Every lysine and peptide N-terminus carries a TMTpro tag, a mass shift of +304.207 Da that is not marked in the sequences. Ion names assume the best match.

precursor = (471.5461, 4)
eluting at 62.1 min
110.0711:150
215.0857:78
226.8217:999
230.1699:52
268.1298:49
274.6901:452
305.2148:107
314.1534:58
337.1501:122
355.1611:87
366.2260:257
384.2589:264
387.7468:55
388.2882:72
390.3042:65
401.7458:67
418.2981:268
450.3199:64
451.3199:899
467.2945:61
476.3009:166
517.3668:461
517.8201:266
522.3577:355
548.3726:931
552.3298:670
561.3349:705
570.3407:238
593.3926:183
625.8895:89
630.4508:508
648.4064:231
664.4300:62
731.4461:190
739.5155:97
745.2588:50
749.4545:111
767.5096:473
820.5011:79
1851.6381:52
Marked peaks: 548.37 -> y2 | 451.32 -> y1 | 561.33 -> b8-18^2 | 630.45 -> b3 | 767.51 -> b4 | 274.69 -> y2^2 | 418.30 -> b1 | 517.82 -> b7-18^2 | 384.26 -> b4^2 | 570.34 -> b8^2 | 476.30 -> b6^2 | 110.07 -> imm. H | 305.21 -> tag ion | 739.52 -> a4 | 390.30 -> a1
First choice: LLVHPSTSPVPK
Match confidence: good
Other possibilities: LVLHPSTSPVPK, speculative
The peaks leave doubt about the order of one residue pair.
Mods: only the fixed ones; Error: +0.8 ppm; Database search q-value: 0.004; Precursor neutral mass: 1882.155 Da

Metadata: The digest was prepared with trypsin. MS/MS acquired on Orbitrap Fusion Lumos.